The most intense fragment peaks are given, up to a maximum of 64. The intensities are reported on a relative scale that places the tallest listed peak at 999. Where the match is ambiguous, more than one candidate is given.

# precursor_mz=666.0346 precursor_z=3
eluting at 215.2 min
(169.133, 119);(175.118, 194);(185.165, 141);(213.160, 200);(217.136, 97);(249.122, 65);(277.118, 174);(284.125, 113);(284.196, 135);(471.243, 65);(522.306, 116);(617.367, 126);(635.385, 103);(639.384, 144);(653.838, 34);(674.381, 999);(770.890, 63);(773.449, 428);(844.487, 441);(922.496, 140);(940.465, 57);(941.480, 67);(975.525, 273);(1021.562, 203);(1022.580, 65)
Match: VLALGGQPGEVMAVGSELIR, near certain
Mass error: -0.2 ppm
Explained intensity: 75%
Bonds covered: 9 of 19
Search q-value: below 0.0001
Observed mass: 1995.082 Da
Residues whose order the peaks leave open: V1-L2, L4-Q7, P8-E10, G15-I19
Annotation: [(175.12, "y1"), (674.38, "y6"), (773.45, "y7"), (844.49, "y8"), (975.53, "y9"), (213.16, "b2"), (284.20, "b3"), (639.38, "b7"), (922.50, "b10"), (1021.56, "b11"), (185.17, "a2"), (284.13, "internal PGE")]

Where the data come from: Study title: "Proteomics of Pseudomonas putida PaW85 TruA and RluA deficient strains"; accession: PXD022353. Biological source: Pseudomonas putida KT2440. Sample details: strain: PaW85 (KT2440 isogenic); material: whole cells; genotype: rluA deletion; medium: M9 glucose + casamino acids; time: mid-log phase. The peptides result from digestion with trypsin. The peptides were measured on LTQ Orbitrap XL.